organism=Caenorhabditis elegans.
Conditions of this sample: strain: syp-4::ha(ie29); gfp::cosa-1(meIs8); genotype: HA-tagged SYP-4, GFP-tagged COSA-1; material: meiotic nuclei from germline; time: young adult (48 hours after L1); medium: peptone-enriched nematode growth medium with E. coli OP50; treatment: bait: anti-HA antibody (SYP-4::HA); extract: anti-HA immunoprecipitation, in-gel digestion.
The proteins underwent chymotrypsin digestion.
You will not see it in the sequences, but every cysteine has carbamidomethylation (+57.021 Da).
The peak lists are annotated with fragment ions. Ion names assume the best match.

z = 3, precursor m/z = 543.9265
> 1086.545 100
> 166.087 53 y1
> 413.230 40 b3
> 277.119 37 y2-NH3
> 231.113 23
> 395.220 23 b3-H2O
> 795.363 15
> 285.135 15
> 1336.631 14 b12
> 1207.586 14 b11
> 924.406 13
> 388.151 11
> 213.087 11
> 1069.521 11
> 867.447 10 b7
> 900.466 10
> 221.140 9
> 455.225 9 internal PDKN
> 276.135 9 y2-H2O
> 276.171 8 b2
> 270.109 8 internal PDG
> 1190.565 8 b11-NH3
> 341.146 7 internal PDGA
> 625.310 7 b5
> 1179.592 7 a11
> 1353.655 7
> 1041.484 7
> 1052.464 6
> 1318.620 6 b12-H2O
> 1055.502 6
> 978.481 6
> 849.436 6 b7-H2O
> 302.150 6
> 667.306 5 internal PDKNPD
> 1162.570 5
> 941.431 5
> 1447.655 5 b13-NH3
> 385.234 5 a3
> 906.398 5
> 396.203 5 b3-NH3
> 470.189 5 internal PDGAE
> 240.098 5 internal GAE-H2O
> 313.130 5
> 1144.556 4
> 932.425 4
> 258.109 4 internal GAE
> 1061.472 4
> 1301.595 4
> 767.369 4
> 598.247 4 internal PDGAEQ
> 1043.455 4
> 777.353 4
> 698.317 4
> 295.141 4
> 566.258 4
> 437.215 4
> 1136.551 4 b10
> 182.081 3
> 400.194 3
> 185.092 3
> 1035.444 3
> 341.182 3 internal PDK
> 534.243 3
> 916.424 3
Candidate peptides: {"KFHPDKNPDGAEQF": "99%"}
Mass error: -0.4 ppm; Bond coverage: 8 of 13; Source protein: DNaJ domain (Prokaryotic heat shock protein) (dnj-12, O45502); Organism: Caenorhabditis elegans; Measured neutral mass: 1628.758 Da; Residues whose order the peaks leave open: K1-F2, P4-D5, K6-N7, P8-G10